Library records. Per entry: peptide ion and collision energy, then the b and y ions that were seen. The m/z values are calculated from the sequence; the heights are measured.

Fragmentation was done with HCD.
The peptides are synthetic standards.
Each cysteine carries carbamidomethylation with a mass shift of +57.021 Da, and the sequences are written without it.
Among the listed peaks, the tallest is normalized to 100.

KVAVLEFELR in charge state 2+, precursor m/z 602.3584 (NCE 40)
175.119 (39) (y1)
228.171 (10) (b2)
288.203 (51) (y2)
299.208 (8) (b3)
398.276 (4) (b4)
417.246 (4) (y3)
511.360 (1) (b5)
564.314 (30) (y4)
640.403 (1) (b6)
693.357 (22) (y5)
806.441 (45) (y6)
905.509 (27) (y7)
916.514 (1) (b8)
976.546 (100) (y8)
1075.615 (33) (y9)

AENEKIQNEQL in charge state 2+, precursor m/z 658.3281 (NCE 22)
132.102 (4) (y1)
201.087 (27) (b2)
260.160 (39) (y2)
315.130 (7) (b3)
389.203 (9) (y3)
444.173 (18) (b4)
464.230 (3) (b8++)
503.246 (24) (y4)
528.751 (42) (b9++)
558.288 (11) (y9++)
572.267 (14) (b5)
592.781 (100) (b10++)
622.810 (3) (y10++)
631.305 (17) (y5)
685.352 (36) (b6)
744.389 (13) (y6)
813.410 (57) (b7)
872.484 (12) (y7)
927.453 (25) (b8)
1001.526 (6) (y8)
1056.496 (60) (b9)
1115.569 (18) (y9)
1184.554 (7) (b10)

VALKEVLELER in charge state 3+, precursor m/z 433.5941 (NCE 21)
171.113 (57) (b2)
175.119 (11) (y1)
304.162 (12) (y2)
417.246 (34) (y3)
508.293 (21) (y8++)
546.288 (47) (y4)
564.835 (81) (y9++)
600.353 (100) (y10++)
640.403 (43) (b6)
659.372 (17) (y5)
753.487 (13) (b7)

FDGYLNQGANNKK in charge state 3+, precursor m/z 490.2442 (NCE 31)
147.113 (14) (y1)
263.103 (54) (b2)
275.208 (10) (y2)
316.180 (2) (y6++)
320.124 (23) (b3)
380.209 (7) (y7++)
389.251 (10) (y3)
483.187 (11) (b4)
493.773 (54) (y9++)
503.294 (14) (y4)
574.331 (20) (y5)
575.304 (20) (y10++)
596.271 (8) (b5)
603.815 (100) (y11++)
631.352 (95) (y6)
661.328 (81) (y12++)
710.314 (2) (b6)
759.411 (30) (y7)
873.454 (73) (y8)
986.538 (29) (y9)